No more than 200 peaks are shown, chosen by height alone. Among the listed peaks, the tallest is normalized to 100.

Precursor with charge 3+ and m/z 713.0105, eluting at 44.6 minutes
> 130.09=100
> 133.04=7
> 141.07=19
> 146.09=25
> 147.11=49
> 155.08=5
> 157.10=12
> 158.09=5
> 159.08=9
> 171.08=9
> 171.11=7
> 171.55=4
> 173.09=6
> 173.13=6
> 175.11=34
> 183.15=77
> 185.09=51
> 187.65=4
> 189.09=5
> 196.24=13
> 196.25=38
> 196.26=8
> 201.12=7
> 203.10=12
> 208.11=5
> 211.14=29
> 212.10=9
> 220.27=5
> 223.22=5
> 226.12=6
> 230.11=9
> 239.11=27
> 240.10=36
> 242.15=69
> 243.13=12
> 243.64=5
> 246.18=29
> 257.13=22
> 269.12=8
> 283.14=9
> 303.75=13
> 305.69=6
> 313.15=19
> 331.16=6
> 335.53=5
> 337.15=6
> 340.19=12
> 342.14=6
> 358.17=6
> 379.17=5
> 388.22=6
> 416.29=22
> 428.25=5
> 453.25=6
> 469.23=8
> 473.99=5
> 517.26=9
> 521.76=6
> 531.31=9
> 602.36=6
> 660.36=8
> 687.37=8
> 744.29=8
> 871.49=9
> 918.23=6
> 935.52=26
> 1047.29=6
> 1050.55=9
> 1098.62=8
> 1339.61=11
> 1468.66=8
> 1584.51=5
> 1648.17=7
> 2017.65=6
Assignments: 130.09: y1-NH3, 133.04: C(cam) immonium, 147.11: y1, 175.11: a2, 185.09: b2-H2O, 203.10: b2, 246.18: y2, 313.15: b3-H2O, 331.16: b3, 340.19: int(PLE), 358.17: int(TQQ), 416.29: y4, 469.23: int(PLEE), 517.26: y9-NH3++, 531.31: y5, 660.36: y6, 744.29: int(PLEEC[+57.0215]D), 935.52: y8, 1050.55: y9, 1339.61: y11, 1468.66: y12
Top hit: TTQQPLEEC[+57.0215]DFKEN[+0.9840]GLVK
Estimated confidence: 0.99
Runners-up: none close

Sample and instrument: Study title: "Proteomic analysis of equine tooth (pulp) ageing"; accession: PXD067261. The sample analysed here came from Equus caballus. Label-free proteomics of horse cheek tooth dental pulp to characterise protein changes with ageing and dental disease. Teeth came from mature adult, old healthy and diseased (apical infection) horses, with old healthy teeth as age-matched controls for disease. Conditions of this sample: material: dental pulp of cheek tooth; extract: guanidine hydrochloride extract. Enzymatic digestion was performed using trypsin. Instrument | Q Exactive HF.